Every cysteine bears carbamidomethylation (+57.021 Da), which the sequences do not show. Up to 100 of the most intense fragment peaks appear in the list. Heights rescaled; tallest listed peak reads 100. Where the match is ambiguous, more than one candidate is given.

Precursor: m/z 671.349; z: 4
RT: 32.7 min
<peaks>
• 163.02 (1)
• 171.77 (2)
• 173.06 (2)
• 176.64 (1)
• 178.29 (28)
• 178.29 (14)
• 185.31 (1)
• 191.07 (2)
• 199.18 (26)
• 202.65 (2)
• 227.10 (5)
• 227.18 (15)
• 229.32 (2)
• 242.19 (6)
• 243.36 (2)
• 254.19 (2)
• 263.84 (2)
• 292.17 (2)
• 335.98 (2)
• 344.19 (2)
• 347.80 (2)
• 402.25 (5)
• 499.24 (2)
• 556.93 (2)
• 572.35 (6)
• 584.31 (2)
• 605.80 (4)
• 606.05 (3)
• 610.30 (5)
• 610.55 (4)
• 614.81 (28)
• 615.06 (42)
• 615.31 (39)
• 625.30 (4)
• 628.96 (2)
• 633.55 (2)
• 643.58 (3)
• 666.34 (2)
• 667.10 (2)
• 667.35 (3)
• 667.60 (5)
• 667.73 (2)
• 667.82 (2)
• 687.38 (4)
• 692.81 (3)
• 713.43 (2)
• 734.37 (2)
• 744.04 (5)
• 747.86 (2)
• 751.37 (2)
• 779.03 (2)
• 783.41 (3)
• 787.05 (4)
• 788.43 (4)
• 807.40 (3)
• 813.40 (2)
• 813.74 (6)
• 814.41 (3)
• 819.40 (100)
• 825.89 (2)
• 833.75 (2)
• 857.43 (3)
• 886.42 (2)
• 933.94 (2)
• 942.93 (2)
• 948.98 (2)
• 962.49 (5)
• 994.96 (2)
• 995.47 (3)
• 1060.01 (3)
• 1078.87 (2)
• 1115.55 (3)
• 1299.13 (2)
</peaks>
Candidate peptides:
1. ILPELKDDKEISSHDSSTN[+0.9840]GLINR 0.90
Elemental formula: C113H188N32O43
Intensity explained: 68%
Backbone bonds with an ion: 11 of 23
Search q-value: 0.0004
From protein: Glucose-6-phosphate isomerase (pgi, P0A6T2)
Organism: Escherichia coli
Marked peaks: 199.18 is a2; 227.10 is internal PE; 227.18 is b2; 242.19 is internal LK; 344.19 is y6 2+; 402.25 is y3; 572.35 is y5; 614.81 is y22 4+; 615.06 is y22 4+ 13C; 615.31 is y22 4+ 13C2; 625.30 is y17 3+; 667.10 is p-NH3 4+; 667.35 is p-NH3 4+ 13C; 667.60 is p-NH3 4+ 13C2; 687.38 is y6; 744.04 is y20 3+; 751.37 is y14 2+; 787.05 is y21 3+; 788.43 is y7; 819.40 is y22 3+; 962.49 is y9; 994.96 is y18 2+; 995.47 is y18 2+ 13C; 1115.55 is y20 2+

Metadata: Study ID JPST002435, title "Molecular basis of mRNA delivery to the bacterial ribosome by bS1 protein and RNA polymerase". Derived from Escherichia coli. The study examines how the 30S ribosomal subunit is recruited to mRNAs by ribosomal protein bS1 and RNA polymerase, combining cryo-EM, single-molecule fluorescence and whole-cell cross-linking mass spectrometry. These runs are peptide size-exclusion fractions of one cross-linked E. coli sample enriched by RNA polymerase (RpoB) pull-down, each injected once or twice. Recorded for this sample: fraction: peptide SEC fraction 7. The peptides come from proteins digested with trypsin. Instrument: Orbitrap Fusion Lumos; fragmentation: HCD.